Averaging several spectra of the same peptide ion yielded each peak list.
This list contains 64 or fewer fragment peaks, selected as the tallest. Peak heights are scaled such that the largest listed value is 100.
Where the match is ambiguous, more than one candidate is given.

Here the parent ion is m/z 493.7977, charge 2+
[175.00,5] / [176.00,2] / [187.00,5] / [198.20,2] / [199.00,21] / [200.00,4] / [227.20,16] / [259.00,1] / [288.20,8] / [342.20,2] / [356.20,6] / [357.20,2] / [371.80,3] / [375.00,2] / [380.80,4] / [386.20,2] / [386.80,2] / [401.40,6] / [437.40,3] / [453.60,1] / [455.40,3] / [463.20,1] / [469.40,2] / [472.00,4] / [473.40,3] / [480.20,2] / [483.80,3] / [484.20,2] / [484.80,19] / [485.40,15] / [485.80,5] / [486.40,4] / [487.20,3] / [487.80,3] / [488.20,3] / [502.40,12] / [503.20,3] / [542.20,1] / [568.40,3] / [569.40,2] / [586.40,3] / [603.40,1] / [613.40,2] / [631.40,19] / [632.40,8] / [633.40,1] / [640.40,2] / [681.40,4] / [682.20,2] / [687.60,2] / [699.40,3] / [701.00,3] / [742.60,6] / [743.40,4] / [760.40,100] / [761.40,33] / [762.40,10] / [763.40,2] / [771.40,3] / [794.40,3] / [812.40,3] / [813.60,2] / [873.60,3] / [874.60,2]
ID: LLEETILR [almost certain]
Monoisotopic mass: 985.5808 Da
Bond coverage: 7 of 7
Stretches of unproven order: none
Ions assigned: [(175.00, "y1"), (227.20, "b2"), (288.20, "y2"), (356.20, "b3"), (357.20, "b3 13C"), (380.80, "y6^2"), (401.40, "y3"), (484.80, "p-H2O^2"), (502.40, "y4"), (503.20, "y4 13C"), (568.40, "b5-H2O"), (586.40, "b5"), (631.40, "y5"), (632.40, "y5 13C"), (681.40, "b6-H2O"), (699.40, "b6"), (760.40, "y6"), (761.40, "y6 13C"), (794.40, "b7-H2O"), (812.40, "b7"), (813.60, "b7 13C"), (873.60, "y7"), (874.60, "y7 13C")]

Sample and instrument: Taxon: Danio rerio. Frag. method: CID. MS2 resolution: low (0.5 m/z tolerance).